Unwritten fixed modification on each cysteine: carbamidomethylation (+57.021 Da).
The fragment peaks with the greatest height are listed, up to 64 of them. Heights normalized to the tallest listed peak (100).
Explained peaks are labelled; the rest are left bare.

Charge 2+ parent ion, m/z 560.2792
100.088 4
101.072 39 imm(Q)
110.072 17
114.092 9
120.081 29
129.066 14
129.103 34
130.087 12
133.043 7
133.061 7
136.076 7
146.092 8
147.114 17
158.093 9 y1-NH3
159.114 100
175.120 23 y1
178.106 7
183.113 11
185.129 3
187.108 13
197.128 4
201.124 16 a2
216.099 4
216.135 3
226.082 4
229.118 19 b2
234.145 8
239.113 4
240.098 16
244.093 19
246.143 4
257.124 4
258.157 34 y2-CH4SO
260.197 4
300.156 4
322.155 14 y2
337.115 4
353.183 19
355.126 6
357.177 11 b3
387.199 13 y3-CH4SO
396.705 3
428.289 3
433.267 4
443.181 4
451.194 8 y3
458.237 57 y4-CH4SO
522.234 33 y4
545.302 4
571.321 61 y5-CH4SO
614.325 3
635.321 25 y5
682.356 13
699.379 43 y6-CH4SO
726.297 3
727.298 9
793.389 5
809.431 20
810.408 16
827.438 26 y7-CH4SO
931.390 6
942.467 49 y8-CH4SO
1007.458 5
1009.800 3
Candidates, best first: {"IDQQLAEM(ox)R": 0.99}
Chemical formula: C45H78N14O17S; Mass error: +4.3 ppm; Intensity explained: 49%; Backbone bonds with an ion: 7 of 8; Source protein: Uncharacterized protein (HMPREF9195_00429, A0AA87NTM1); Residues: 636-644; Observed mass: 1118.544 Da; Residues whose order the peaks leave open: I1-D2

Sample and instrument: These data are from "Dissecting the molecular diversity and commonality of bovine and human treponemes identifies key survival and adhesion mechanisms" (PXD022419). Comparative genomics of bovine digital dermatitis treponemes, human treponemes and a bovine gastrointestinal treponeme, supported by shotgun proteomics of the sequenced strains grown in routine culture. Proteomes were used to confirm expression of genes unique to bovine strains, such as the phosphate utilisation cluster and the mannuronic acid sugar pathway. Sample conditions: organism: Treponema sp. T19; material: cell pellet. Cleavage enzyme: trypsin. Data were collected on Q Exactive.